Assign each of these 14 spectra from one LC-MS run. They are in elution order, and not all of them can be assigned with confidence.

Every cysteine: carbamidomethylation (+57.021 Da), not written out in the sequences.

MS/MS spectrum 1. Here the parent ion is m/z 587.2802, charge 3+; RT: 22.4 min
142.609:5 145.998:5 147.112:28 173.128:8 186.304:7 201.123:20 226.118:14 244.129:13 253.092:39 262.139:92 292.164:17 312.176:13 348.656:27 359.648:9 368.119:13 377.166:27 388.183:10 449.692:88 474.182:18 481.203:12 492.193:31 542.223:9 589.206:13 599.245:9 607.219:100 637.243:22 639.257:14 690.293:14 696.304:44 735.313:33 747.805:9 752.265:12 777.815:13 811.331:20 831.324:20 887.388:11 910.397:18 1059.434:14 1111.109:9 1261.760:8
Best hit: VTTGQTYVVDPDGDHR [probable]
Mods: none | Calculated mass: 1758.8173 Da | Error: +0.8 ppm
Annotated peaks:
173.128: a2
201.123: b2
312.176: y2
348.656: y6++
599.245: y5
696.304: y6
811.331: y7
910.397: y8

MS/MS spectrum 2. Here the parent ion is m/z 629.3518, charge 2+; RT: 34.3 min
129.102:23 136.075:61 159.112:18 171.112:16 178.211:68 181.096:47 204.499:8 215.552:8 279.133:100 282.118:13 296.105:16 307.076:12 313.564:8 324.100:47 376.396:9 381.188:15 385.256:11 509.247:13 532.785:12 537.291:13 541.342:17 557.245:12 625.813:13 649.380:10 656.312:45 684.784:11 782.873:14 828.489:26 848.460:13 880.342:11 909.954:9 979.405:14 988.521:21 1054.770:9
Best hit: AVVCSTVGVLPR [probable]
Mods: only the fixed ones | Calculated mass: 1256.6911 Da | Error: -1.6 ppm
Annotated peaks:
171.112: b2
385.256: y3
541.342: y5
828.489: y8
988.521: y9

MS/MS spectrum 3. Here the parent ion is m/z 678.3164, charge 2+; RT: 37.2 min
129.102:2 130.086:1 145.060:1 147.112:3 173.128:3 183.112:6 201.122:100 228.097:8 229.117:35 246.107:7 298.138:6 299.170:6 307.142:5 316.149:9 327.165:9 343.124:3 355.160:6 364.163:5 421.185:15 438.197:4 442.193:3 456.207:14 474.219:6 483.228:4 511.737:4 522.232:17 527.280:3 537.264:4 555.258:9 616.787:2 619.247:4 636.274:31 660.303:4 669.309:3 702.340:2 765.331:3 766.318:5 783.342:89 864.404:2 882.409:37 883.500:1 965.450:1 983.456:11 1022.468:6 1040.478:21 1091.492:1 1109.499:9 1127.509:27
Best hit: DLSGTVFNTGGCK [confident]
Mods: only the fixed ones | Calculated mass: 1354.6187 Da | Error: -0.3 ppm
Annotated peaks:
129.102: y1-H2O
130.086: y1-NH3
145.060: SG internal
147.112: y1
201.122: a2
228.097: SGT-H2O internal
229.117: b2
246.107: SGT internal
298.138: b3-H2O
307.142: y2
316.149: b3
355.160: b4-H2O
364.163: y3
421.185: y4
456.207: b5-H2O
474.219: b5
483.228: y9-H2O++
511.737: y10-H2O++
522.232: y5
555.258: y11-H2O++
619.247: y6-NH3
636.274: y6
669.309: precursor-H2O++
702.340: b7-H2O
765.331: y7-H2O
766.318: y7-NH3
783.342: y7
864.404: y8-H2O
882.409: y8
965.450: y9-H2O
983.456: y9
1022.468: y10-H2O
1040.478: y10
1109.499: y11-H2O
1127.509: y11

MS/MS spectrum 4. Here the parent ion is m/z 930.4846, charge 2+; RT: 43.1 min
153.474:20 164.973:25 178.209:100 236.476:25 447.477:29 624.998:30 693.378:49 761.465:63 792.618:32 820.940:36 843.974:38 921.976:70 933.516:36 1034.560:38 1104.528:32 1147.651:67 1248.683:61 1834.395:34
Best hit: TTSNAHTLTGDGLGIVFR [probable]
Mods: none | Calculated mass: 1858.9537 Da | Error: +0.5 ppm
Annotated peaks:
693.378: y13++
761.465: y7
921.976: precursor-NH3++
933.516: y9
1034.560: y10
1147.651: y11
1248.683: y12

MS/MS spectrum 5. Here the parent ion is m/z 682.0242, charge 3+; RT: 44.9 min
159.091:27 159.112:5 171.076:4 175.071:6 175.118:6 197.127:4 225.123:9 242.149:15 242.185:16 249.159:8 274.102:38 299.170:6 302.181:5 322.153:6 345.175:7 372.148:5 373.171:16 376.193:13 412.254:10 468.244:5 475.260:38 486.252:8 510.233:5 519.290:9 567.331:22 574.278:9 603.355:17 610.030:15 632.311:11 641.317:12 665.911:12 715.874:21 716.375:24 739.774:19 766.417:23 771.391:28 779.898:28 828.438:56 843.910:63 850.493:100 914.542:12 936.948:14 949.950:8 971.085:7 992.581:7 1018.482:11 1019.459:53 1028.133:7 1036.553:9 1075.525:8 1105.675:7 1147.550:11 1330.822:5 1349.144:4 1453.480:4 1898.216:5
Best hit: SGEVLQGLLKPNECPAFGK [probable]
Mods: only the fixed ones | Calculated mass: 2043.0459 Da | Error: +2.4 ppm
Annotated peaks:
274.102: b3
299.170: LQG internal
345.175: a4
373.171: b4
412.254: LQGL internal
468.244: b5-H2O
486.252: b5
510.233: y9++
519.290: y5
574.278: y10++
715.874: y13++
716.375: y13++ iso1
771.391: y14-NH3++
779.898: y14++
1019.459: y9
1147.550: y10

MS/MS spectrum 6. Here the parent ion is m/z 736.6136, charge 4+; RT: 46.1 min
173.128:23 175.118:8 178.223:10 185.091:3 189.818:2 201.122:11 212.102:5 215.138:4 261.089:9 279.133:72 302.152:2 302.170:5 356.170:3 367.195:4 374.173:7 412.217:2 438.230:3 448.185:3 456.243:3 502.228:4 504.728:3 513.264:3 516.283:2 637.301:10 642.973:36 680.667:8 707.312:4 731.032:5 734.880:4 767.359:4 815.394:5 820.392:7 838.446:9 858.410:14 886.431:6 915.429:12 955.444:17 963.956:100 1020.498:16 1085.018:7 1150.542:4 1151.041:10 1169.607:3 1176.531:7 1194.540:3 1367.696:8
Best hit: SLTTAGLMELPNSCTPTHLVICEKDR [confident]
Mods: only the fixed ones | Calculated mass: 2942.4300 Da | Error: -1.6 ppm
Annotated peaks:
173.128: a2
175.118: y1
201.122: b2
212.102: PN internal
215.138: LT internal
261.089: ME internal
302.152: GLM internal
302.170: b3
374.173: LME internal
412.217: LPNS internal
456.243: b5-H2O
502.228: VICE internal
513.264: b6-H2O
642.973: y16+++
680.667: y17+++
707.312: y5
734.880: y12++
767.359: y19+++
820.392: y6
858.410: y14++
886.431: b9-H2O
915.429: y15++
955.444: y16-NH3++
963.956: y16++
1020.498: y17++
1085.018: y18++
1150.542: y19++
1151.041: y19++ iso1
1169.607: y9
1367.696: y11

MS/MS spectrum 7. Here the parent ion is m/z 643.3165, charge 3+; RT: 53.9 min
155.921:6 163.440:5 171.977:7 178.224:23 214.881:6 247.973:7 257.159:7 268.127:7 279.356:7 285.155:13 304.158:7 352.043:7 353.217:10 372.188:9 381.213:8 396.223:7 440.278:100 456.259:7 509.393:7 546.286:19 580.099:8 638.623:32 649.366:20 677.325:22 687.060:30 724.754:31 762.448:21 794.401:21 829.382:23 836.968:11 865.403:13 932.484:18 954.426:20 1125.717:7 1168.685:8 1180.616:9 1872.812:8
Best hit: LTVKPFMDMSTMIEER [probable]
Mods: none | Calculated mass: 1926.9253 Da | Error: +1.2 ppm
Annotated peaks:
304.158: y2
546.286: y4
677.325: y5
865.403: y7
932.484: b8

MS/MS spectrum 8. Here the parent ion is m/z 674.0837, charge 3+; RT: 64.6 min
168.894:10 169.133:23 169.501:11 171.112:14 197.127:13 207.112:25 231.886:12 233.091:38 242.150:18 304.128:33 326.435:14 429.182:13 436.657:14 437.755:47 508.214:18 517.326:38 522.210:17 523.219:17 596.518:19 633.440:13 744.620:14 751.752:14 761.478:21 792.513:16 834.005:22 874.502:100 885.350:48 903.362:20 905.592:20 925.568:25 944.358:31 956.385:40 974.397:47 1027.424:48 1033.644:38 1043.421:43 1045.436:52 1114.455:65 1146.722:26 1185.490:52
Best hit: LGAIARLPLQIPMITTALK [probable]
Mods: none | Calculated mass: 2019.2278 Da | Error: +0.7 ppm
Annotated peaks:
171.112: b2
242.150: b3
437.755: y8++
517.326: b10++
792.513: b8
874.502: y8
905.592: b9
925.568: y17++
1033.644: b10
1146.722: b11

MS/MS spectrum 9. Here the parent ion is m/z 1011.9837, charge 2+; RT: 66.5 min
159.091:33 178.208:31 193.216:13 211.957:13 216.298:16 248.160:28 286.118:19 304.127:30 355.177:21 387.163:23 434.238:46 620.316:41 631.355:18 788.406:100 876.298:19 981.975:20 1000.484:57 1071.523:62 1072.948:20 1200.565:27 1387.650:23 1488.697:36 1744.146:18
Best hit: FSSLTTWEAPDPAWWTK [probable]
Mods: none | Calculated mass: 2021.9523 Da | Error: +0.3 ppm
Annotated peaks:
159.091: imm. W
248.160: y2
304.127: b3-H2O
355.177: PAW internal
387.163: WEA internal
434.238: y3
620.316: y4
788.406: y6
1000.484: y8
1071.523: y9
1200.565: y10

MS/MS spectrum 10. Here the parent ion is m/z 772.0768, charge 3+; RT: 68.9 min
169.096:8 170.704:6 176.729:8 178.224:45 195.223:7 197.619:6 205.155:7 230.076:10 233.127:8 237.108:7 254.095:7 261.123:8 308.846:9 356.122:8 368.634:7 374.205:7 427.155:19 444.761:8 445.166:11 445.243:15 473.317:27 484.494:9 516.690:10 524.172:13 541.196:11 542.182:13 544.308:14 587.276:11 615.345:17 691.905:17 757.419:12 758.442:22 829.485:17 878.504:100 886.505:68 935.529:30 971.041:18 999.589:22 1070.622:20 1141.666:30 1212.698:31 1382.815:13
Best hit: GGDGSANPYLAVAAALGAGLDGIKR [confident]
Mods: none | Calculated mass: 2313.2077 Da | Error: +0.4 ppm
Annotated peaks:
230.076: b3
233.127: PY-CO internal
261.123: PY internal
356.122: b5-H2O
374.205: PYL internal
427.155: b6-H2O
445.166: b6
445.243: PYLA internal
473.317: y4
541.196: b7-H2O
542.182: b7-NH3
544.308: PYLAV internal
615.345: PYLAVA internal
691.905: y15++
758.442: y7
829.485: y8
878.504: y18++
886.505: y9
935.529: y19++
971.041: y20++
999.589: y10
1070.622: y11
1141.666: y12
1212.698: y13
1382.815: y15

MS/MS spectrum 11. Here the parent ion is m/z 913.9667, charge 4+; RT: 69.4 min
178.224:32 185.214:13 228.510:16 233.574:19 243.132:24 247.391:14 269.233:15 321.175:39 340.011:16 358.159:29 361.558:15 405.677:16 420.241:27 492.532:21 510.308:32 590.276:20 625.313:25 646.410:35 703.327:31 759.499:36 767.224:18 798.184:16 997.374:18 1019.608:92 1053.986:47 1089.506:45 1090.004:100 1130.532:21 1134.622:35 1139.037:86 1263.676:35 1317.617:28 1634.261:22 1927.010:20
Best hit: FDKGYISGYFVTDAERQEAVLEDPYILLVSSK [probable]
Mods: none | Calculated mass: 3651.8348 Da | Error: +0.8 ppm
Annotated peaks:
243.132: LE internal
321.175: y3
358.159: LED internal
420.241: y4
510.308: y9++
646.410: y6
759.499: y7
1019.608: y9
1053.986: b18++
1089.506: b19++
1090.004: b19++ iso1
1130.532: b20-NH3++
1139.037: b20++
1263.676: y11
1317.617: b23++

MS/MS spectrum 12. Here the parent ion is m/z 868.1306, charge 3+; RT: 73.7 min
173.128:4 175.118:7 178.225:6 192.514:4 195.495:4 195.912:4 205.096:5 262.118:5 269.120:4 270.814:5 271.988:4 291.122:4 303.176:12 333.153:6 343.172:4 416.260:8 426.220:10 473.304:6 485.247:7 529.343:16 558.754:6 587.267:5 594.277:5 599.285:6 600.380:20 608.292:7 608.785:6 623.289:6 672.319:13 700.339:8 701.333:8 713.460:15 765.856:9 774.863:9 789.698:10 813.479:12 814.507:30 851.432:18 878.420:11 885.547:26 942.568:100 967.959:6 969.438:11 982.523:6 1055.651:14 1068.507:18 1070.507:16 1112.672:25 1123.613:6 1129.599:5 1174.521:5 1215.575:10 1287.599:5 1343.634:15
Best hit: VATGAHYPGDVFAGFGIGATIAILGAR [confident]
Mods: none | Calculated mass: 2601.3704 Da | Error: -0.1 ppm
Annotated peaks:
175.118: y1
205.096: GF internal
262.118: GFG internal
303.176: y3
333.153: AGFG internal
416.260: y4
529.343: y5
599.285: b12-H2O++
600.380: y6
608.292: b12++
672.319: b14++
700.339: b7
713.460: y7
814.507: y8
885.547: y9
942.568: y10
969.438: b10
1055.651: y11
1068.507: b11
1112.672: y12
1215.575: b12
1343.634: b14

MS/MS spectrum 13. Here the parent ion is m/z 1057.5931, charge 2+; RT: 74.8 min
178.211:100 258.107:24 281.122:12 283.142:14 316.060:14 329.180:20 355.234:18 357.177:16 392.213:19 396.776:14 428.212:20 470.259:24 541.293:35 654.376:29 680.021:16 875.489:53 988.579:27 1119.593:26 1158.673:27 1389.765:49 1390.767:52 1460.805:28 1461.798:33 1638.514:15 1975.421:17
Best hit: ADAVIAIAGSSGLIGSALTSALR [probable]
Mods: none | Calculated mass: 2113.1743 Da | Error: -1.2 ppm
Annotated peaks:
258.107: b3
329.180: a4
355.234: AVIA internal
357.177: b4
470.259: b5
541.293: b6
654.376: b7
875.489: y9
988.579: y10
1158.673: y12
1389.765: y15
1390.767: y15 iso1
1460.805: y16
1461.798: y16 iso1

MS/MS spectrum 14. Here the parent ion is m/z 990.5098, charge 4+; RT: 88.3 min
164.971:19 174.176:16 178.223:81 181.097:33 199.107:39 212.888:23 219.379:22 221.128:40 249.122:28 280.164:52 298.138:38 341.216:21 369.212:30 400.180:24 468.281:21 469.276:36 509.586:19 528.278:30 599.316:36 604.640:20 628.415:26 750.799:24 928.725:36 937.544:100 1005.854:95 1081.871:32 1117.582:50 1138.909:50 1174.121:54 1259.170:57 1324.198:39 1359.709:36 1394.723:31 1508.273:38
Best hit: TFPTVAVGGDPEAAEGLLTSMICHLAVFHPPDLVQIR [possible]
Annotated peaks:
181.097: PT-H2O internal
199.107: PT internal
221.128: a2
249.122: b2
298.138: PEA internal
341.216: LVQ internal
369.212: PTVA internal
468.281: PTVAV internal
469.276: y8++
528.278: b5-H2O
599.316: b6-H2O
628.415: y5
937.544: y8
1081.871: y30+++
1117.582: y19++
1174.121: y20++
1259.170: y22++
1394.723: y25++

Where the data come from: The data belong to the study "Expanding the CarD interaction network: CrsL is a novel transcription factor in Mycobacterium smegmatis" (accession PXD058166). The sample was sourced from Mycolicibacterium smegmatis. Sample conditions: material: cells; genotype: ApeB-FLAG; treatment: anhydrotetracycline induction; dose: 10 ng/mL anhydrotetracycline; time: stationary phase (24 h); medium: Middlebrook 7H9 with 0.2% glycerol and 0.05% Tween 80; extract: anti-FLAG immunoprecipitation eluate. Enzyme: trypsin. Instrument: Orbitrap Fusion Lumos, HCD.